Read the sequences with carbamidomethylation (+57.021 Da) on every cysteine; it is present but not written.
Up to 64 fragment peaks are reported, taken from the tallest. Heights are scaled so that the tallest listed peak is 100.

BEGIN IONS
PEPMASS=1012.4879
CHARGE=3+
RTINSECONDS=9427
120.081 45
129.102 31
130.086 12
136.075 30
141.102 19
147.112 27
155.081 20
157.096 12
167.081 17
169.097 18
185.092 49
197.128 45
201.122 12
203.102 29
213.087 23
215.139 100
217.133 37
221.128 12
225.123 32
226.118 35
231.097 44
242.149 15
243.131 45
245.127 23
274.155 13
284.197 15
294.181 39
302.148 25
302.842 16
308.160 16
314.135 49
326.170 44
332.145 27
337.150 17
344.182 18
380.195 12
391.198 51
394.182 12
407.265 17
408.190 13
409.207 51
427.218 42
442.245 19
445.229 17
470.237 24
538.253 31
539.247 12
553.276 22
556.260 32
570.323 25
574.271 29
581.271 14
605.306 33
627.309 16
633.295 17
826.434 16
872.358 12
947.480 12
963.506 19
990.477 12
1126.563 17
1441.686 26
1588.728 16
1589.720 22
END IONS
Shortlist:
  EITTEIQPAGPFYFAEDYHQQYLFK | very strong, 99%
Theoretical neutral mass: 3034.4389 Da | Error: +1.0 ppm | Matched intensity: 54% | Bonds covered: 13 of 24 | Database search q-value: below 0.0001 | Species: Proteus mirabilis | Measured neutral mass: 3034.442 Da | Order taken from the database: E1-I2, I6-Y13, A15-D17
Peak labels:
120.081	Imm-F
129.102	y1-H2O
130.086	y1-NH3
136.075	Imm-Y
147.112	y1
215.139	a2
225.123	b2-H2O
226.118	PAG internal
243.131	b2
294.181	y2
302.148	GPF internal
314.135	TTE-H2O internal
326.170	b3-H2O
332.145	TTE internal
344.182	b3
394.182	HQQ internal
407.265	y3
408.190	PFY internal
427.218	b4-H2O
445.229	b4
470.237	PAGPF internal
556.260	b5-H2O
570.323	y4
574.271	b5
826.434	y6
963.506	y7
1126.563	y8
1441.686	y11
1588.728	y12
1589.720	y12 isotope

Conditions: The study's record names Candida albicans and Proteus mirabilis HI4320. Digested with trypsin. Acquired on Q Exactive HF.